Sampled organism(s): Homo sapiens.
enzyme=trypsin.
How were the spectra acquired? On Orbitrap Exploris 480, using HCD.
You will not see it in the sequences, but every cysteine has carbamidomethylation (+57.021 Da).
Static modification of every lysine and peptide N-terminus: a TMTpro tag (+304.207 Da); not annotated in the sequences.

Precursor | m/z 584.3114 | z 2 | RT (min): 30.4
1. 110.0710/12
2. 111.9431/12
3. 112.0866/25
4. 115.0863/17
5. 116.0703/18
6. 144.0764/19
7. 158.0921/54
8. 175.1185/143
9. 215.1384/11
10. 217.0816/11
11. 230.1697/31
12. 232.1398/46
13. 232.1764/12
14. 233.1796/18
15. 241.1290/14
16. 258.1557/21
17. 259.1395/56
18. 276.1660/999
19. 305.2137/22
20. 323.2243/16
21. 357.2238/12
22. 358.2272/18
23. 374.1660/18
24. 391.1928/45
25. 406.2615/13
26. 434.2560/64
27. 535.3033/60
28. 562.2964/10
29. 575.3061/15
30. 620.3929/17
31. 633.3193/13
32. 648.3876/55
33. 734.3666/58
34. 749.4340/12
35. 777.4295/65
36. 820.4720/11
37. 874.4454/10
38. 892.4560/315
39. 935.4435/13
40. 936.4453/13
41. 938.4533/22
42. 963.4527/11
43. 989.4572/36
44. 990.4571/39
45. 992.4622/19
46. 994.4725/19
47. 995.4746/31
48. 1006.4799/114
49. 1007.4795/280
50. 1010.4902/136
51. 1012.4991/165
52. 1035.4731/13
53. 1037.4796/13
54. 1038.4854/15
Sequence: ETLEDTR
Match confidence: 0.99
Mods: only the fixed ones; Precursor mass error: -1.8 ppm; Bonds covered: 6 of 6; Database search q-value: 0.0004; Source protein: Apolipoprotein B-100 (APOB, P04114); Protein positions: 2514-2520; Species: Homo sapiens; Observed mass: 1166.608 Da; Stretches of unproven order: none
Explained peaks: 112.09 -> Imm-R-NH3, 158.09 -> y1-NH3, 175.12 -> y1, 215.14 -> int(TL), 217.08 -> int(DT), 258.16 -> y2-H2O, 259.14 -> y2-NH3, 276.17 -> y2, 305.21 -> intact tag, 374.17 -> y3-NH3, 391.19 -> y3, 406.26 -> a1, 434.26 -> b1, 535.30 -> b2, 575.31 -> precursor-H2O²⁺, 620.39 -> a3, 633.32 -> y5, 648.39 -> b3, 734.37 -> y6, 749.43 -> a4, 777.43 -> b4, 874.45 -> b5-H2O, 892.46 -> b5